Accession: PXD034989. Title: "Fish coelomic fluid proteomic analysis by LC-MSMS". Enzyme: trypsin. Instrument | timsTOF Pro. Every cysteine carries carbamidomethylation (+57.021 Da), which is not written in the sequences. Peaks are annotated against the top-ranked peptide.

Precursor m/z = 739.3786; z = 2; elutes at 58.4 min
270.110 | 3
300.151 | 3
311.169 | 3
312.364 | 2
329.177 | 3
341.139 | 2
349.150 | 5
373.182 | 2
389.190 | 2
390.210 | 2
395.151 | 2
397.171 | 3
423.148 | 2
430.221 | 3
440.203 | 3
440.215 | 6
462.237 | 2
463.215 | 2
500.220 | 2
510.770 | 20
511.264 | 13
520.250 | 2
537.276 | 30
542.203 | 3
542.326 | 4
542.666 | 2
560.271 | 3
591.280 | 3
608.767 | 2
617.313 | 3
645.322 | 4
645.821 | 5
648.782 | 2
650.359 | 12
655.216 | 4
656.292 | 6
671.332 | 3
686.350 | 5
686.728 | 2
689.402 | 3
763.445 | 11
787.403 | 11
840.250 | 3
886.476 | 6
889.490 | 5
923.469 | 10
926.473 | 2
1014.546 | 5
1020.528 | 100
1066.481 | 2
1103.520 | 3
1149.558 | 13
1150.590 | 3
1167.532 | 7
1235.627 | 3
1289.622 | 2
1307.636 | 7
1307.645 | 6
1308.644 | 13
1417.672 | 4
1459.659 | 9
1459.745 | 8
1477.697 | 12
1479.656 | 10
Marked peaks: {"y3 +TNR": 390.210, "y4 +F": 537.276, "y5 +I": 650.359, "y6 +L": 763.445, "y7 +C": 923.469, "y7^2": 462.237, "y8 +P": 1020.528, "y8^2": 510.770, "y9 +E": 1149.558, "y11 +GT": 1307.645, "b4": 329.177, "y3-NH3": 373.182, "y4-NH3": 520.250, "y11-H2O": 1289.622, "y11-H2O^2": 645.322, "y11-NH3^2": 645.821, "b4-H2O": 311.169, "b5-H2O": 440.215}
Possible identities:
1. AVGTEPCLIFTNR: 99%
Mods: only the fixed ones | Chemical formula: C64H104N18O20S | Theoretical neutral mass: 1476.7395 Da | Error: +2.1 ppm | Share of listed intensity explained: 53% | Bond coverage: 8 of 12 | Measured neutral mass: 1476.743 Da | Residues whose order the peaks leave open: A1-V2, G3-T4, T11-R13